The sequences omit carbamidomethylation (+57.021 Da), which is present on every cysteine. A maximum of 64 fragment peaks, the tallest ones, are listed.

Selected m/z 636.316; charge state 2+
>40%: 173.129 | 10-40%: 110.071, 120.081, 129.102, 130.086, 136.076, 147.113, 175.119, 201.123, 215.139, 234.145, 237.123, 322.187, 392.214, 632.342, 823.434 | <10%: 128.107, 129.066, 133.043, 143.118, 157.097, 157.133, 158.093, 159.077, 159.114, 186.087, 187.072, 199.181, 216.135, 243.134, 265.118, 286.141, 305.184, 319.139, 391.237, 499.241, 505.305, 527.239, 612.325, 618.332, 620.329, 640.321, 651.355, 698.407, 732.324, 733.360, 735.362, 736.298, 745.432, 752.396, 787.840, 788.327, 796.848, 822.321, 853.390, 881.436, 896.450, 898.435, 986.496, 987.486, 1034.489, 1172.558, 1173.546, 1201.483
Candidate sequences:
1) VGEYATYEAIR | 0.99
Modified residues: none
Explained intensity: 20%
Cleavages seen: 7 of 10
Source protein: Matrix metalloproteinase-14 (MMP14, P50281)
Position in protein: 135-145
Protein's organism: Homo sapiens
Stretches of unproven order: Y7-I10
Peaks accounted for:
- y1, 175.119
- y5, 651.355
- y6, 752.396
- y7, 823.434
- y8, 986.496
- y10, 1172.558
- b2, 157.097
- b3, 286.141
- y1-NH3, 158.093
- y6-NH3, 735.362
- a2, 129.102
- imm. Y, 136.076

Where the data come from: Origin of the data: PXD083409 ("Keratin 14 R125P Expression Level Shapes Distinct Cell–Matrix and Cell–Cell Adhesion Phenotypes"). Origin (species): Homo sapiens. Experimental condition: material: integrin adhesion complexes from keratinocytes; time: 72 h culture; extract: DTBP-crosslinked integrin adhesion complex isolation, in-gel trypsin digestion. Proteolytic enzyme: trypsin. The peptides were measured on Q Exactive HF.